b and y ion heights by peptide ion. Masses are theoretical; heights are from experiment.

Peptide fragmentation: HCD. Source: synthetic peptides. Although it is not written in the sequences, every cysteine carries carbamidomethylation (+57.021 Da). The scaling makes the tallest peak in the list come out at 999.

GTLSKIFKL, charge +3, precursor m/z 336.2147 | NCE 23
132.10 133 y1
159.08 240 b2
260.20 143 y2
260.68 47 y4^2
324.73 119 y5^2
368.24 602 y6^2
407.27 229 y3
424.78 999 y7^2
438.27 129 b8^2
475.31 27 y8^2
520.35 209 y4
648.44 188 y5
735.48 338 y6

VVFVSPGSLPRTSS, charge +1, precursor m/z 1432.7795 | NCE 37
199.14 834 b2
346.21 999 b3
445.28 162 b4
532.31 75 b5
547.28 548 y5
660.37 200 y6
773.42 68 b8
901.47 310 y9
988.51 103 y10
1327.74 72 b13

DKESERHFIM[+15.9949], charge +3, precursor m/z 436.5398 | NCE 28
166.05 999 y1
244.13 39 b2
279.14 160 y2
360.19 27 y5^2
373.17 40 b3
373.18 40 b6^2
424.71 5 y6^2
426.21 29 y3
441.71 314 b7^2
460.20 4 b4
468.22 63 y7^2
515.24 818 b8^2
532.75 243 y8^2
563.26 58 y4
571.78 375 b9^2
589.25 6 b5
596.79 28 y9^2
719.37 3 y5
745.35 7 b6
882.41 23 b7
935.44 4 y7
1029.47 19 b8

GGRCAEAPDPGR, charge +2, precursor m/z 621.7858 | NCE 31
175.12 52 y1
271.15 16 b3
329.19 999 y3
431.18 4 b4
541.27 13 y5
612.31 33 y6
631.26 39 b6
702.30 15 b7
741.35 5 y7
812.39 6 y8
914.38 824 b9
972.42 11 y9
1068.45 10 b11

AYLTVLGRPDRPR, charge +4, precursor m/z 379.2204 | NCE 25
175.12 299 y1
214.64 60 y3^2
235.11 169 b2
272.17 43 y2
322.86 20 y8^3
348.19 8 b3
355.88 123 y9^3
389.56 514 y10^3
427.26 999 y11^3
428.27 68 y3
447.25 441 b12^3
481.61 130 y12^3
483.78 485 y8^2
533.32 693 y9^2
583.84 918 y10^2
640.38 58 y11^2

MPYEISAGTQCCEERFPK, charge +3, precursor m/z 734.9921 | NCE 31
147.11 101 y1
229.10 90 b2
244.17 314 y2
274.17 33 y4^2
391.23 62 y3
392.16 220 b3
521.21 186 b4
547.34 141 y4
563.24 71 y8^2
627.27 59 y9^2
634.29 41 b5
676.38 87 y5
677.80 40 y10^2
706.31 250 y11^2
721.32 49 b6
741.83 296 y12^2
785.34 999 y13^2
792.36 28 b7
805.42 89 y6
841.88 636 y14^2
906.41 722 y15^2
965.45 124 y7
987.94 596 y16^2
1036.46 369 y17^2
1078.49 27 b10
1125.48 154 y8
1253.54 93 y9
1354.59 56 y10
1411.61 118 y11
1482.65 57 y12
1569.68 99 y13

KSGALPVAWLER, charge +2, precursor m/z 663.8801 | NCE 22
175.12 70 y1
216.13 85 b2
344.19 29 b4
417.25 24 y3
457.28 603 b5
599.83 29 y11^2
603.32 56 y4
674.36 36 y5
870.48 999 y7
983.57 145 y8
1023.60 22 b10
1111.63 181 y10
1152.64 75 b11
1198.66 419 y11

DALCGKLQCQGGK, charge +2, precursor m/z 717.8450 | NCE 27
147.11 194 y1
187.07 332 b2
261.16 224 y3
300.16 318 b3
460.19 176 b4
549.24 377 y5
568.27 999 y10^2
624.81 862 y11^2
660.33 720 y12^2
677.30 317 y6
790.39 518 y7
918.48 178 y8
975.50 812 y9
1135.53 635 y10

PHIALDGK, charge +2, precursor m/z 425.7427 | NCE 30
147.11 462 y1
204.13 759 y2
235.12 999 b2
319.16 185 y3
348.20 147 b3
352.69 55 b7^2
377.22 912 y7^2
419.24 79 b4
432.25 93 y4
503.28 371 y5
616.37 714 y6
647.35 197 b6
704.37 86 b7
753.43 205 y7

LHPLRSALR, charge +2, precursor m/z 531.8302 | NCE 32
175.12 768 y1
251.15 999 b2
406.76 614 y7^2
475.29 167 y8^2
617.39 70 b5
812.51 425 y7
888.54 160 b8

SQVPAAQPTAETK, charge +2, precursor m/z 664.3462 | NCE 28
147.11 14 y1
216.10 999 b2
248.16 26 y2
315.17 327 b3
377.20 6 y3
448.24 4 y4
507.27 601 y10^2
554.29 15 b6
556.80 140 y11^2
646.34 153 y6
682.35 15 b7
774.40 31 y7
779.40 11 b8
845.44 60 y8
916.47 42 y9
1013.53 795 y10
1112.59 66 y11

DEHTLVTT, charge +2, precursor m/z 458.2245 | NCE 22
120.07 999 y1
221.11 938 y2
245.08 19 b2
298.64 5 b5^2
320.18 24 y3
348.17 29 b6^2
382.14 70 b3
398.70 304 b7^2
433.27 3 y4
483.18 142 b4
534.31 12 y5
596.27 409 b5
671.37 5 y6
695.34 999 b6
796.38 409 b7